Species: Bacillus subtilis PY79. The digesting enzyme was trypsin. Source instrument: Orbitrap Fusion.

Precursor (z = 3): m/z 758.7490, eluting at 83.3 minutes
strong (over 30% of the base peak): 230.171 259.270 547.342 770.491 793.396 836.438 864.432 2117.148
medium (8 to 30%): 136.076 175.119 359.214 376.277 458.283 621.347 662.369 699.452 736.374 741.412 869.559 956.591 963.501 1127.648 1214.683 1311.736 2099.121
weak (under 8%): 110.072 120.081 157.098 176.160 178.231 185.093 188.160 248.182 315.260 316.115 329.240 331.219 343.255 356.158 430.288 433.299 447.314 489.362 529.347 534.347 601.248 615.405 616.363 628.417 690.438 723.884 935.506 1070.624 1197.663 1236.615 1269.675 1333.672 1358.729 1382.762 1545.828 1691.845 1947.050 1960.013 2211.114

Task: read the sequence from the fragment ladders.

The 3+ precursor at m/z 758.7490 corresponds to a neutral mass of 2273.225 Da.

y series | from C-terminus | start H2O + H+ (19.018):
y1 175.119: +156.101 = R
y 529.347: +354.228 = an unassigned stretch
y 628.417: +99.070 = V
y 699.452: +71.035 = A
y 770.491: +71.039 = A
y 869.559: +99.068 = V
y 956.591: +87.032 = S
y 1127.648: +171.057 = a gap that fits G + N (order open)
y 1214.683: +87.035 = S
y 1311.736: +97.053 = P
MH+ exceeds the last y ion by 962.50, corresponding to an unassigned stretch

b ladder (N-terminus first), start = proton (1.007):
b1 359.214: +358.207 = E with the terminal +229.16
b2 458.283: +99.069 = V
b3 621.347: +163.064 = Y
b4 736.374: +115.027 = D
b5 793.396: +57.022 = G
b6 864.432: +71.036 = A
b7 963.501: +99.069 = V

What the steps support is (tmt)-EVYDGAVPS[gap 171.057]SVAAV[gap 354.228]R; they leave the rest open.

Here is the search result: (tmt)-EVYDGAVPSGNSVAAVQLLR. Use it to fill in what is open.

GN weighs 171.064, for the gap of 171.057.
QLL weighs 354.227, for the gap of 354.228.
Whole peptide: calculated 2273.222 Da, measured 2273.225.

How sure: 99%
Peak assignments: [(136.076, "Imm-Y"), (157.098, "int(PS-CO)"), (175.119, "y1"), (185.093, "int(PS)"), (230.171, "intact tag"), (331.219, "a1"), (356.158, "int(PSGN)"), (359.214, "b1"), (430.288, "a2"), (458.283, "b2"), (529.347, "y4"), (621.347, "b3"), (628.417, "y5"), (699.452, "y6"), (736.374, "b4"), (770.491, "y7"), (793.396, "b5"), (836.438, "a6"), (864.432, "b6"), (869.559, "y8"), (935.506, "a7"), (956.591, "y9"), (963.501, "b7"), (1127.648, "y11"), (1197.663, "y12-NH3"), (1214.683, "y12"), (1311.736, "y13")]